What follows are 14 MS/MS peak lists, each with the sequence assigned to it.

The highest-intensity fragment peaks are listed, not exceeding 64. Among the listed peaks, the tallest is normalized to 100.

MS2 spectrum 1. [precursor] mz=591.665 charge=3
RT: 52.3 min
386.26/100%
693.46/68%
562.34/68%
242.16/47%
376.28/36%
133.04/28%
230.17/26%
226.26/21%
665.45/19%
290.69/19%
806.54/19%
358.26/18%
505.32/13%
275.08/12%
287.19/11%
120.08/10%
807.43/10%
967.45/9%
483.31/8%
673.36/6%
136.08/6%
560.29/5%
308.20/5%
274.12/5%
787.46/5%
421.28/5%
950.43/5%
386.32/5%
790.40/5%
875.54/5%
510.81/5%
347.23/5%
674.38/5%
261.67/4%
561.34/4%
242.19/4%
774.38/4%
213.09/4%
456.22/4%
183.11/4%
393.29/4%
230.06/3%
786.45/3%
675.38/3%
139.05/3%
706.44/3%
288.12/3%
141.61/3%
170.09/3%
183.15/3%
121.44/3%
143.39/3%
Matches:
1. (tmt)-GVPPLLC(cam)NMGEK(tmt) - 99%
Modifications: a TMT 6/10/11-plex tag on the N-terminus, carbamidomethylation on C7 and a TMT 6/10/11-plex tag on K12; Precursor neutral mass: 1771.973 Da; Stretches of unproven order: P4-L5, N8-M9
Annotated peaks:
y1 +K(tmt) 376.28
y2 +E 505.32
y3 +G 562.34
y5 +NM 807.43
y6 +C(cam) 967.45
b1 +(tmt)-G 287.19
b2 +V 386.26
b3 +P 483.31
b5 +PL 693.46
b6 +L 806.54
y4-H2O 675.38
y5-NH3 790.40
y6-NH3 950.43
a2 358.26
a5 665.45
internal-LC(cam) 274.12
internal-C(cam)N 275.08
internal-PPL 308.20
internal-PPLL 421.28
immonium C(cam) 133.04
intact tag 230.17

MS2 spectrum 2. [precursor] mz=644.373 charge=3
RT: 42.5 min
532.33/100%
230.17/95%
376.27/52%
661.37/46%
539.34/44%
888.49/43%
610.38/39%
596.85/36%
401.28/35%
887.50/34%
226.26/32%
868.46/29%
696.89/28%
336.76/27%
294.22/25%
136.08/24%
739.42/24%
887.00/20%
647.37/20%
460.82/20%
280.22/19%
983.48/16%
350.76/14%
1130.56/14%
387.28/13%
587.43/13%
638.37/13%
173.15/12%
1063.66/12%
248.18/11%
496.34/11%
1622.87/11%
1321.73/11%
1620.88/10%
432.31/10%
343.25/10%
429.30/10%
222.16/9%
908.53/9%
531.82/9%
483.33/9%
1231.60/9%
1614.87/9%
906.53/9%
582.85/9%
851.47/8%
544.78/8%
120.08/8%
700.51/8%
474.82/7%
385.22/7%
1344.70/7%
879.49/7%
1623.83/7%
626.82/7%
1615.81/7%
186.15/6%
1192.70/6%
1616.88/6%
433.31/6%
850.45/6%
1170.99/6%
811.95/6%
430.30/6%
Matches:
1. (tmt)-K(tmt)LTFDEEAYK(tmt) - 99%
Modifications: a TMT 6/10/11-plex tag on the N-terminus, a TMT 6/10/11-plex tag on K1 and a TMT 6/10/11-plex tag on K10; Precursor neutral mass: 1930.097 Da; Stretches of unproven order: none
Annotated peaks:
y1 +K(tmt) 376.27
y2 +Y 539.34
y3 +A 610.38
y4 +E 739.42
y5 +E 868.46
y6 +D 983.48
y7 +F 1130.56
y8 +T 1231.60
y9 +L 1344.70
b1 +(tmt)-K(tmt) 587.43
b1++ 294.22
b2 +L 700.51
b2++ 350.76
b3++ +T 401.28
b4++ +F 474.82
b5 +D 1063.66
b5++ 532.33
b6 +E 1192.70
b6++ 596.85
b7 +E 1321.73
b7++ 661.37
b8++ +A 696.89
y5-H2O 850.45
prec-H2O+++ 638.37
immonium F 120.08
immonium Y 136.08
intact tag 230.17

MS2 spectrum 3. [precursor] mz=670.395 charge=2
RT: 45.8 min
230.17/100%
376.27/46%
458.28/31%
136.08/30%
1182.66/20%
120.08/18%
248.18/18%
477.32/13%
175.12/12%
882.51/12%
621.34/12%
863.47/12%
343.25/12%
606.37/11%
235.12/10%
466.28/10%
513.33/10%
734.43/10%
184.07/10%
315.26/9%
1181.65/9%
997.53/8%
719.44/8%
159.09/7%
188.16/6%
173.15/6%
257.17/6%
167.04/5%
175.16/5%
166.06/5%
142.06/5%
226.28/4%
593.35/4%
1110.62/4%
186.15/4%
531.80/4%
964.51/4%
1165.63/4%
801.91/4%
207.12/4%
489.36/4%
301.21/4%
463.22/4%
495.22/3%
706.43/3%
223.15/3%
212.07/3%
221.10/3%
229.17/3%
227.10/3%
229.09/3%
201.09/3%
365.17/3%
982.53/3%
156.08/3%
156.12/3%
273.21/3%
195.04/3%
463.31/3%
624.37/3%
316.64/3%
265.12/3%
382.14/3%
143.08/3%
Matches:
1. (tmt)-LDYLETK(tmt) - 99%
Modifications: a TMT 6/10/11-plex tag on the N-terminus and a TMT 6/10/11-plex tag on K7; Precursor neutral mass: 1338.775 Da; Stretches of unproven order: none
Annotated peaks:
y1 +K(tmt) 376.27
y2 +T 477.32
y3 +E 606.37
y4 +L 719.44
y5 +Y 882.51
y6 +D 997.53
b1 +(tmt)-L 343.25
b2 +D 458.28
b3 +Y 621.34
b4 +L 734.43
b5 +E 863.47
b6 +T 964.51
a1 315.26
a3 593.35
a4 706.43
immonium Y 136.08
intact tag 230.17

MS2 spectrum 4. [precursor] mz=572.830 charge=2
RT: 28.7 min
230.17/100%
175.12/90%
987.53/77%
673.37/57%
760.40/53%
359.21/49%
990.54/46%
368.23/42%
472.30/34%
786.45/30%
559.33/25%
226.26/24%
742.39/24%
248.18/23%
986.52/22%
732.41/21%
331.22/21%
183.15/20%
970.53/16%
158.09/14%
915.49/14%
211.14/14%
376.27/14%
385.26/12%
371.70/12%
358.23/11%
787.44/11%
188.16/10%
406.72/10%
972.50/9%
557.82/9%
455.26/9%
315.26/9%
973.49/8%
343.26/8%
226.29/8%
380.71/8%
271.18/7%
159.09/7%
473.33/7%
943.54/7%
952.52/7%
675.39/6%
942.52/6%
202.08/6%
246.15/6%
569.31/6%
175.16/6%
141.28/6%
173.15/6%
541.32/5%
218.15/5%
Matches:
1. (tmt)-ELSNSPLR - 98%
Modifications: a TMT 6/10/11-plex tag on the N-terminus; Precursor neutral mass: 1143.645 Da; Stretches of unproven order: P6-L7
Annotated peaks:
y1 +R 175.12
y3 +PL 385.26
y7 786.45
b1 +(tmt)-E 359.21
b2 +L 472.30
b3 +S 559.33
b4 +N 673.37
b5 +S 760.40
b7 +PL 970.53
y1-NH3 158.09
y2-NH3 271.18
y3-NH3 368.23
y4-NH3 455.26
y5-NH3 569.31
b3-H2O 541.32
b5-H2O 742.39
b7-H2O 952.52
a1 331.22
a5 732.41
internal-PL-CO 183.15
internal-SN 202.08
internal-PL 211.14
intact tag 230.17

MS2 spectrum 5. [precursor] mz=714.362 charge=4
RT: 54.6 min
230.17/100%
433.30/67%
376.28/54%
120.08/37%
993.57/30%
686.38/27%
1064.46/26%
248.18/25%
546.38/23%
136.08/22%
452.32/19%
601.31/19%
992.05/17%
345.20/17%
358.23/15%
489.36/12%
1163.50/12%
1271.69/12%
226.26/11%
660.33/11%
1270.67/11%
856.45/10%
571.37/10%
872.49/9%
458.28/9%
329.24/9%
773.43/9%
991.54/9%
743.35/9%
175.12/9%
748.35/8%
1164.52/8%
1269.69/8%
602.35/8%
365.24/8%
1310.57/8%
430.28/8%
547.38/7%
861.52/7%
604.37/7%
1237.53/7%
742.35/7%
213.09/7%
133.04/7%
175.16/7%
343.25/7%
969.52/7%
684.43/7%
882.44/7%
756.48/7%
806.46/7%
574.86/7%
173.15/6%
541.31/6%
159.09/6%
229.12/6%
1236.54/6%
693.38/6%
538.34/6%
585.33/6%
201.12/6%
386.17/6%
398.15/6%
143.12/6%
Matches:
1. (tmt)-TC(cam)QENSDVFQQEQGISDLLGK(tmt) - 90%
Modifications: a TMT 6/10/11-plex tag on the N-terminus, carbamidomethylation on C2 and a TMT 6/10/11-plex tag on K21; Precursor neutral mass: 2853.419 Da; Stretches of unproven order: T1-E4, N5-D7, Q10-I15, S16-L18
Annotated peaks:
y1 +K(tmt) 376.28
y2 +G 433.30
y3 +L 546.38
y6 +SDL 861.52
b4 748.35
b7 +NSD 1064.46
b8 +V 1163.50
b9 +F 1310.57
y5-H2O 756.48
y10-NH3 1271.69
internal-QQE 386.17
immonium F 120.08
immonium C(cam) 133.04
intact tag 230.17

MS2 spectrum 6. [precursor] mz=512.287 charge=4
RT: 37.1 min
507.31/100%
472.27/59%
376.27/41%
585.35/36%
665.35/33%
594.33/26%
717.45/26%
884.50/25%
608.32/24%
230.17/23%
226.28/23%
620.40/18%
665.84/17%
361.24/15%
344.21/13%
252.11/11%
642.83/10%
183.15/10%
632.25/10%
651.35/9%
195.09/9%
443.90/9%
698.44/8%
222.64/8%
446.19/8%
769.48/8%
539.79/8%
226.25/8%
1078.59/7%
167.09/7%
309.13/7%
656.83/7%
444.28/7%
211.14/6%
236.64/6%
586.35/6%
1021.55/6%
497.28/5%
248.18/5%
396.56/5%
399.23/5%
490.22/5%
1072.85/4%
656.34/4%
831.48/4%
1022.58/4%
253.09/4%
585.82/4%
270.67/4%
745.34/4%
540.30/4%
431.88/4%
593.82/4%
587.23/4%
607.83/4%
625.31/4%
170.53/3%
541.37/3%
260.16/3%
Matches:
1. (tmt)-NQLLADHGHNPLMK(tmt) - 99%
Modifications: a TMT 6/10/11-plex tag on the N-terminus and a TMT 6/10/11-plex tag on K14; Precursor neutral mass: 2045.119 Da; Stretches of unproven order: none
Annotated peaks:
y1 +K(tmt) 376.27
y2 +M 507.31
y3 +L 620.40
y4 +P 717.45
b1 +(tmt)-N 344.21
b2 +Q 472.27
b3 +L 585.35
b4 +L 698.44
b5 +A 769.48
b6 +D 884.50
b7 +H 1021.55
b8 +G 1078.59
b8++ 539.79
b9++ +H 608.32
b10++ +N 665.35
b10+++ 443.90
y10-H2O++ 665.84
b10-H2O++ 656.34
b10-NH3++ 656.83
a2 444.28
internal-HG-CO 167.09
internal-PL-CO 183.15
internal-HG 195.09
internal-PL 211.14
internal-HN 252.11
internal-DH 253.09
internal-GHN 309.13
internal-HGHN 446.19
intact tag 230.17

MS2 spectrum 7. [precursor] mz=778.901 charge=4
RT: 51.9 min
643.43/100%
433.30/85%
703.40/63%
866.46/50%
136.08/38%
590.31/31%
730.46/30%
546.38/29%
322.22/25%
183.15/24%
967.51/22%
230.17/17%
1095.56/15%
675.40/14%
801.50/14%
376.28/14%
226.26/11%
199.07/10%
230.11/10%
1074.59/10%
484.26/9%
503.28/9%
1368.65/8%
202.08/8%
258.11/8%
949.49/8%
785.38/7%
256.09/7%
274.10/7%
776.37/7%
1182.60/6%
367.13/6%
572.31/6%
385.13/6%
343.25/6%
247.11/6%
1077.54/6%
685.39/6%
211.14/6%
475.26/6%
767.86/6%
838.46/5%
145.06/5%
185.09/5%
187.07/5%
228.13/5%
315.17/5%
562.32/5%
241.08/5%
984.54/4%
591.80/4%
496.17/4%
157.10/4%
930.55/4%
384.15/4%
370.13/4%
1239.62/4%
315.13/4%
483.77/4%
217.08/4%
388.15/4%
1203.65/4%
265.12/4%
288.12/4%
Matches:
1. (tmt)-IC(cam)SIYTQSGENSLVQEGSEASPIGK(tmt) - 99%
Modifications: a TMT 6/10/11-plex tag on the N-terminus, carbamidomethylation on C2 and a TMT 6/10/11-plex tag on K25; Precursor neutral mass: 3111.575 Da; Stretches of unproven order: N11-Q15, G17-S18
Annotated peaks:
y1 +K(tmt) 376.28
y2 +G 433.30
y3 +I 546.38
y4 +P 643.43
y4++ 322.22
y5 +S 730.46
y6 +A 801.50
y7 +E 930.55
y9 +GS 1074.59
y10 +E 1203.65
b1 +(tmt)-I 343.25
b2 +C(cam) 503.28
b3 +S 590.31
b4 +I 703.40
b5 +Y 866.46
b6 +T 967.51
b7 +Q 1095.56
b8 +S 1182.60
b9 +G 1239.62
b10 +E 1368.65
b3-H2O 572.31
b4-H2O 685.39
b6-H2O 949.49
b7-H2O 1077.54
a3 562.32
a4 675.40
a5 838.46
internal-SG 145.06
internal-SP-CO 157.10
internal-PI-CO 183.15
internal-SP 185.09
internal-GE 187.07
internal-SE-H2O 199.07
internal-NS 202.08
internal-PI 211.14
internal-SE 217.08
internal-VQ 228.13
internal-TQ 230.11
internal-YT-H2O 247.11
internal-SGE-H2O 256.09
internal-QE 258.11
internal-YT 265.12
internal-SGE 274.10
internal-SEA 288.12
internal-QEG 315.13
internal-NSL 315.17
internal-SGEN 388.15
immonium Y 136.08
intact tag 230.17

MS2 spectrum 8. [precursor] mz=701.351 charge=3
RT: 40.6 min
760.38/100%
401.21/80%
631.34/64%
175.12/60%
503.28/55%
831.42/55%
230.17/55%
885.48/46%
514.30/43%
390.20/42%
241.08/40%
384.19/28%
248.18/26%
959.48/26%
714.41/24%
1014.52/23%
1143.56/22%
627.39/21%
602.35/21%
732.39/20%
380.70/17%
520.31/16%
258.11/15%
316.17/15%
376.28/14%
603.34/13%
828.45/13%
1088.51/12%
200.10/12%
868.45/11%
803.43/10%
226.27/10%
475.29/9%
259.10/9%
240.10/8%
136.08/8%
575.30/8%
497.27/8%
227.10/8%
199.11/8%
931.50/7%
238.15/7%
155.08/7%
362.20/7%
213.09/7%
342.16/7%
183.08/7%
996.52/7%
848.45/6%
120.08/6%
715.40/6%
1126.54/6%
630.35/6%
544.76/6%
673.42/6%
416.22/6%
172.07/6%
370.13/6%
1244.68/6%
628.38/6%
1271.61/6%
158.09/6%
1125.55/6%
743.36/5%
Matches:
1. (tmt)-C(cam)LQEAQEEGNSILPER - 99%
Modifications: a TMT 6/10/11-plex tag on the N-terminus and carbamidomethylation on C1; Precursor neutral mass: 2101.031 Da; Stretches of unproven order: P14-E15
Annotated peaks:
y1 +R 175.12
y3 +PE 401.21
y4 +L 514.30
y5 +I 627.39
y6 +S 714.41
y7 +N 828.45
y8 +G 885.48
y9 +E 1014.52
y10 +E 1143.56
y11 +Q 1271.61
b1 +(tmt)-C(cam) 390.20
b2 +L 503.28
b3 +Q 631.34
b4 +E 760.38
b5 +A 831.42
b6 +Q 959.48
b7 +E 1088.51
y1-NH3 158.09
y3-NH3 384.19
y4-NH3 497.27
y8-NH3 868.45
y9-H2O 996.52
y10-H2O 1125.55
y10-NH3 1126.54
b4-NH3 743.36
a1 362.20
a2 475.29
a3 603.34
a4 732.39
a5 803.43
internal-GN 172.07
internal-PE-CO 199.11
internal-AQ 200.10
internal-PE 227.10
internal-QE-H2O 240.10
internal-QE 258.11
internal-GNS 259.10
intact tag 230.17

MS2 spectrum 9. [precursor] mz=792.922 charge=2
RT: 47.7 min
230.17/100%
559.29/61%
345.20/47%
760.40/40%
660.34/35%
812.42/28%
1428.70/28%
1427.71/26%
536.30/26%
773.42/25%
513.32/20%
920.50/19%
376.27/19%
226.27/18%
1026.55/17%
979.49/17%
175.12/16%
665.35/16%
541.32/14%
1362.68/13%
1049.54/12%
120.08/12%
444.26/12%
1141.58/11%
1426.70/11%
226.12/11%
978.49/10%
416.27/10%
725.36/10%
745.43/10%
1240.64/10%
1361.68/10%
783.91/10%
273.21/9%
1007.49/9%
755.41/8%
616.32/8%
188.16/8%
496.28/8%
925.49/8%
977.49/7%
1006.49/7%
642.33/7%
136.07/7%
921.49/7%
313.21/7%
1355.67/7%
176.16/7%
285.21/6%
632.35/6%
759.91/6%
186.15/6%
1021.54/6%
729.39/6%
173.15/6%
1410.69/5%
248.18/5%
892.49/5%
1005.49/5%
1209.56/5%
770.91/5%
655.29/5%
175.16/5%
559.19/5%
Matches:
1. (tmt)-DVDTIFEC(cam)K(tmt) - 99%
Modifications: a TMT 6/10/11-plex tag on the N-terminus, carbamidomethylation on C8 and a TMT 6/10/11-plex tag on K9; Precursor neutral mass: 1583.829 Da; Stretches of unproven order: none
Annotated peaks:
y1 +K(tmt) 376.27
y2 +C(cam) 536.30
y3 +E 665.35
y4 +F 812.42
y5 +I 925.49
y6 +T 1026.55
y7 +D 1141.58
y8 +V 1240.64
b1 +(tmt)-D 345.20
b2 +V 444.26
b3 +D 559.29
b4 +T 660.34
b5 +I 773.42
b6 +F 920.50
b7 +E 1049.54
b8 +C(cam) 1209.56
b4-H2O 642.33
b5-H2O 755.41
a2 416.27
a5 745.43
a6 892.49
a7 1021.54
prec-H2O++ 783.91
immonium F 120.08
intact tag 230.17

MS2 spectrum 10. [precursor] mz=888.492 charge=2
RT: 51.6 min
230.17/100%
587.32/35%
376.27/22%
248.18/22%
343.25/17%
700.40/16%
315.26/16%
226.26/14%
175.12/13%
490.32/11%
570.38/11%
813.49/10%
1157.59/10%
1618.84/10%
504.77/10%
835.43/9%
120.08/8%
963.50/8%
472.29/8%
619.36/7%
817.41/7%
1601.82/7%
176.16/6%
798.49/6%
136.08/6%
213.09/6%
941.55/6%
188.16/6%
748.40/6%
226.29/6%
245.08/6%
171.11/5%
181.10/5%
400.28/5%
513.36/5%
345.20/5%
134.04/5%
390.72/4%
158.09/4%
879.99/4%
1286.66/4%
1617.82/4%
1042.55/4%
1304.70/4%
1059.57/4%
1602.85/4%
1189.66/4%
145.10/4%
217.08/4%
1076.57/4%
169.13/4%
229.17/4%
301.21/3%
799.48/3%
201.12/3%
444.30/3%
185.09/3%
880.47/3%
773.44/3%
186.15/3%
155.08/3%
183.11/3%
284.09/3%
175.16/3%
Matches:
1. (tmt)-IEDLLQSEENK(tmt) - 99%
Modifications: a TMT 6/10/11-plex tag on the N-terminus and a TMT 6/10/11-plex tag on K11; Precursor neutral mass: 1774.969 Da; Stretches of unproven order: none
Annotated peaks:
y1 +K(tmt) 376.27
y2 +N 490.32
y3 +E 619.36
y4 +E 748.40
y5 +S 835.43
y6 +Q 963.50
y7 +L 1076.57
y8 +L 1189.66
b1 +(tmt)-I 343.25
b2 +E 472.29
b3 +D 587.32
b4 +L 700.40
b5 +L 813.49
b6 +Q 941.55
b9 +SEE 1286.66
a1 315.26
a2 444.30
intact tag 230.17

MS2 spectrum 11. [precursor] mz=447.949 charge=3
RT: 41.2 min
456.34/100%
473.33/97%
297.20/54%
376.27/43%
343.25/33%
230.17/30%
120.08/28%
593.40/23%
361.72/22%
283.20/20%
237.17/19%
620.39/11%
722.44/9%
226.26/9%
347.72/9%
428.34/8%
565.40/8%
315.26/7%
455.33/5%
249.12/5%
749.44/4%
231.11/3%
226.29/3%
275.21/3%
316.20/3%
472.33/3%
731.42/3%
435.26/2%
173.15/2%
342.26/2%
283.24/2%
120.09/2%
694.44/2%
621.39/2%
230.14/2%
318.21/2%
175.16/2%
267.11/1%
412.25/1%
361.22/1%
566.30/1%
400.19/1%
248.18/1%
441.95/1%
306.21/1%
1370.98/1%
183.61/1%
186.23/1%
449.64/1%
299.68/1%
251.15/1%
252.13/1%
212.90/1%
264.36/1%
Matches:
1. (tmt)-LLHEFPK(tmt) - 99%
Modifications: a TMT 6/10/11-plex tag on the N-terminus and a TMT 6/10/11-plex tag on K7; Precursor neutral mass: 1340.825 Da; Stretches of unproven order: none
Annotated peaks:
y1 +K(tmt) 376.27
y2 +P 473.33
y2++ 237.17
y3 +F 620.39
y4 +E 749.44
b1 +(tmt)-L 343.25
b2 +L 456.34
b3 +H 593.40
b3++ 297.20
b4 +E 722.44
b4++ 361.72
b5++ +F 435.26
a1 315.26
a2 428.34
a3 565.40
prec-H2O+++ 441.95
internal-LH 251.15
internal-HE 267.11
immonium F 120.08
intact tag 230.17

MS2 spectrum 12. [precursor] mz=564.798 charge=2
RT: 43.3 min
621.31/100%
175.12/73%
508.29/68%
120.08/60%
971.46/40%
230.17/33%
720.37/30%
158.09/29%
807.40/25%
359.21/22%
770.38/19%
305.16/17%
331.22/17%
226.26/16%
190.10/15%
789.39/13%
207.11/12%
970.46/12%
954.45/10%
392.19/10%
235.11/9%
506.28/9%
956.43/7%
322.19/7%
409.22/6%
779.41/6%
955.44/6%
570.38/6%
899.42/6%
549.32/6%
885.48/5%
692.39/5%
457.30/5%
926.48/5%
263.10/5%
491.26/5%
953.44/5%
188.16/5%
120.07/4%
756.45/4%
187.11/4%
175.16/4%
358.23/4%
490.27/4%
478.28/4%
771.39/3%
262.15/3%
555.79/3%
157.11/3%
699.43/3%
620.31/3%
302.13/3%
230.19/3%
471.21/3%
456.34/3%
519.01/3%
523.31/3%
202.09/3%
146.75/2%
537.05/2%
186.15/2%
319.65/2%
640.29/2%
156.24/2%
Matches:
1. (tmt)-EFDVSFR - 99%
Modifications: a TMT 6/10/11-plex tag on the N-terminus; Precursor neutral mass: 1127.581 Da; Stretches of unproven order: none
Annotated peaks:
y1 +R 175.12
y2 +F 322.19
y3 +S 409.22
y4 +V 508.29
y6 +FD 770.38
b1 +(tmt)-E 359.21
b2 +F 506.28
b3 +D 621.31
b4 +V 720.37
b5 +S 807.40
y1-H2O 157.11
y1-NH3 158.09
y2-NH3 305.16
y3-NH3 392.19
y4-H2O 490.27
y4-NH3 491.26
b5-H2O 789.39
a1 331.22
a2 478.28
a5 779.41
prec-H2O++ 555.79
internal-VS 187.11
internal-SF-CO 207.11
internal-SF 235.11
internal-FD 263.10
internal-DVS 302.13
immonium F 120.08
intact tag 230.17

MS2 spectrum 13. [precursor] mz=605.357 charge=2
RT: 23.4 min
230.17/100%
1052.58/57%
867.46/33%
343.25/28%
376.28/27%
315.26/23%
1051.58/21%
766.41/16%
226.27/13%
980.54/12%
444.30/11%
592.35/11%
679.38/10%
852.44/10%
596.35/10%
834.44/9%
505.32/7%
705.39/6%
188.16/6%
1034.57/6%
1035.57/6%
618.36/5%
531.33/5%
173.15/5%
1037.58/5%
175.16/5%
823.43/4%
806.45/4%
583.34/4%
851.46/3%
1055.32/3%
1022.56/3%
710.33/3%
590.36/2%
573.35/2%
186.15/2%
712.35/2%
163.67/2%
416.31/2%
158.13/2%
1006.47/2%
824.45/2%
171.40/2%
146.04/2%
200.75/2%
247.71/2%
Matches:
1. (tmt)-LTSSSEK(tmt) - 99%
Modifications: a TMT 6/10/11-plex tag on the N-terminus and a TMT 6/10/11-plex tag on K7; Precursor neutral mass: 1208.699 Da; Stretches of unproven order: none
Annotated peaks:
y1 +K(tmt) 376.28
y2 +E 505.32
y3 +S 592.35
y4 +S 679.38
y5 +S 766.41
y6 +T 867.46
b1 +(tmt)-L 343.25
b2 +T 444.30
b3 +S 531.33
b4 +S 618.36
b5 +S 705.39
b6 +E 834.44
a1 315.26
a2 416.31
prec-H2O++ 596.35
intact tag 230.17

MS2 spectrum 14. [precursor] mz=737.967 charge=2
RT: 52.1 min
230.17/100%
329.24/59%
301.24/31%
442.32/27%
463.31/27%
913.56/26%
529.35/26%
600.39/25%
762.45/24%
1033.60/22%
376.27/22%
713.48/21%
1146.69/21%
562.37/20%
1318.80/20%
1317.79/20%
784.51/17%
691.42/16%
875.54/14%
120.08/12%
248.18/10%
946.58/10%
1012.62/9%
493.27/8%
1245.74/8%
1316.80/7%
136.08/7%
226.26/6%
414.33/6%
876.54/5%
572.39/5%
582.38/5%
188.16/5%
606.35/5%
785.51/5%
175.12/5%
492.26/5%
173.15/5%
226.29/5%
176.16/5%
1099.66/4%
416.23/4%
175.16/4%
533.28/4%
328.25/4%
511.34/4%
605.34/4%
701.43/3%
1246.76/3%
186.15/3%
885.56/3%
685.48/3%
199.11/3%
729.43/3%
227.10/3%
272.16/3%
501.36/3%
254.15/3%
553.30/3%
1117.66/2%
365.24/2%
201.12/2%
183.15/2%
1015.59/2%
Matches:
1. (tmt)-VISALAEVSK(tmt) - 99%
Modifications: a TMT 6/10/11-plex tag on the N-terminus and a TMT 6/10/11-plex tag on K10; Precursor neutral mass: 1473.919 Da; Stretches of unproven order: none
Annotated peaks:
y1 +K(tmt) 376.27
y2 +S 463.31
y3 +V 562.37
y4 +E 691.42
y5 +A 762.45
y6 +L 875.54
y7 +A 946.58
y8 +S 1033.60
y9 +I 1146.69
b1 +(tmt)-V 329.24
b2 +I 442.32
b3 +S 529.35
b4 +A 600.39
b5 +L 713.48
b6 +A 784.51
b7 +E 913.56
b8 +V 1012.62
b9 +S 1099.66
b3-H2O 511.34
b4-H2O 582.38
a1 301.24
a2 414.33
a3 501.36
a5 685.48
a7 885.56
internal-IS 201.12
internal-ISA-H2O 254.15
internal-ISA 272.16
intact tag 230.17

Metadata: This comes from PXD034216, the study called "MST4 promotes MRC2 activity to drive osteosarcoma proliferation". The specimen is from Homo sapiens. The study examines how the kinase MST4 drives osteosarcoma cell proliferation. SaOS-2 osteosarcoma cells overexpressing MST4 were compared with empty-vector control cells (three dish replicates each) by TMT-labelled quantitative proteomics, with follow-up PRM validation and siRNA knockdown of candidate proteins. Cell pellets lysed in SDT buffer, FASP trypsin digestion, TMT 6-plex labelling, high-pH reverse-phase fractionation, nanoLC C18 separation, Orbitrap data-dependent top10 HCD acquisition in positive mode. Sample details: strain: SaOS-2; material: osteosarcoma cells; tmt mix: MST4 overexpression and empty vector control, three replicates each. The digesting enzyme was trypsin. Data were collected with HCD fragmentation on Orbitrap Fusion.